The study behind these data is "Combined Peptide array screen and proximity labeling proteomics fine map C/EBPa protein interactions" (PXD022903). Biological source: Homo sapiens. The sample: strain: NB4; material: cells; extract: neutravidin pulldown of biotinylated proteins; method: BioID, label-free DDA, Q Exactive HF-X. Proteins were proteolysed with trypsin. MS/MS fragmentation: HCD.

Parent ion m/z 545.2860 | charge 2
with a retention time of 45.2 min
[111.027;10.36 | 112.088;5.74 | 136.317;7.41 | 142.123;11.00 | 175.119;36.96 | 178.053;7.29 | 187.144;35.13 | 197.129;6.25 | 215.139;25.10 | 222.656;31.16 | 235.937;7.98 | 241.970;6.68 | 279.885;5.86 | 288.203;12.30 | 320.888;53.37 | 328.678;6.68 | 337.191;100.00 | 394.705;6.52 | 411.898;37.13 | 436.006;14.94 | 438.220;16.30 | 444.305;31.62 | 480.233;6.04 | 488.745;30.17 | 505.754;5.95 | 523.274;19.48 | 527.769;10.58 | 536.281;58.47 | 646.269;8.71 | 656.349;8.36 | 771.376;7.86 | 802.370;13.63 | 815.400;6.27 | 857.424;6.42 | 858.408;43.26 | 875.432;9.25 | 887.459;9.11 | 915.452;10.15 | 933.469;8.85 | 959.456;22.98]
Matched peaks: y1 (175.119), y2 (288.203), y3 (444.305), y5^2+ (337.191), y6^2+ (394.705), y7 (875.432), y7^2+ (438.220), y8^2+ (488.745), b2 (215.139), b6 (646.269), b7 (802.370), b8 (915.452), y5-NH3 (656.349), y5-NH3^2+ (328.678), y6-NH3 (771.376), y7-H2O (857.424), y7-NH3 (858.408), y8-NH3 (959.456), y8-NH3^2+ (480.233), b2-H2O (197.129), a2 (187.144), a8 (887.459), precursor-H2O^2+ (536.281), R-NH3 immonium (112.088)
What it could be:
1. LTSDNDRLR (prob. 99%)
Mods: none
Elemental formula: C43H76N16O17
Precursor mass error: +0.0 ppm
Precursor neutral mass: 1088.557 Da
Residues the ladder does not order: N5-D6